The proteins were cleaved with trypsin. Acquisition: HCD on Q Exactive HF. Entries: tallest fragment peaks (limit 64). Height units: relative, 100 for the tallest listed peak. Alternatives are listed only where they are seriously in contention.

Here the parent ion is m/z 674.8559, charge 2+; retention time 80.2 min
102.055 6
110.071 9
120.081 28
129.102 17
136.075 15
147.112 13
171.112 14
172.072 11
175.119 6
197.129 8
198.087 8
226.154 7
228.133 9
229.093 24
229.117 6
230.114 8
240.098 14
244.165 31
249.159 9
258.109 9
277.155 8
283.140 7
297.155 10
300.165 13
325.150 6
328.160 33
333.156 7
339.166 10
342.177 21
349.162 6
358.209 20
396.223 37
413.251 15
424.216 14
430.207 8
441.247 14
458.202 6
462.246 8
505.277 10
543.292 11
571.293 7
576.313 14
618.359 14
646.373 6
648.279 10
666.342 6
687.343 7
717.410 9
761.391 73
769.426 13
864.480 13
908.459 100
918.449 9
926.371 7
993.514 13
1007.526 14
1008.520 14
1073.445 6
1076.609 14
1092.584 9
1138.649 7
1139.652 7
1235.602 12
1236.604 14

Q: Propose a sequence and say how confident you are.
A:
1. IGGNVFGQAFNPK [firm]

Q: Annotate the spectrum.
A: y1 at 147.112, y2 at 244.165, y3 at 358.209, y4 at 505.277, y5 at 576.313, y7 at 761.391, y8 at 908.459, y9 at 1007.526, y12 at 1235.602, b2 at 171.112, b3 at 228.133, b4 at 342.177, b5 at 441.247, y1-18 at 129.102, y2-18 at 226.154, y6-17 at 687.343, b4-17 at 325.150, b5-17 at 424.216, b6-17 at 571.293, a5 at 413.251, parent-17(2+) at 666.342, int GN at 172.072, int GGN at 229.093, int GGNV at 328.160, int FGQ at 333.156, int AFNP at 430.207, imm F at 120.081, y9 M+1 at 1008.520, y12 M+1 at 1236.604

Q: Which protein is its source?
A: Molybdopterin-dependent oxidoreductase (JAZ07_09075, A0A9E4P588, Candidatus Thiodiazotropha), residues 584 to 596.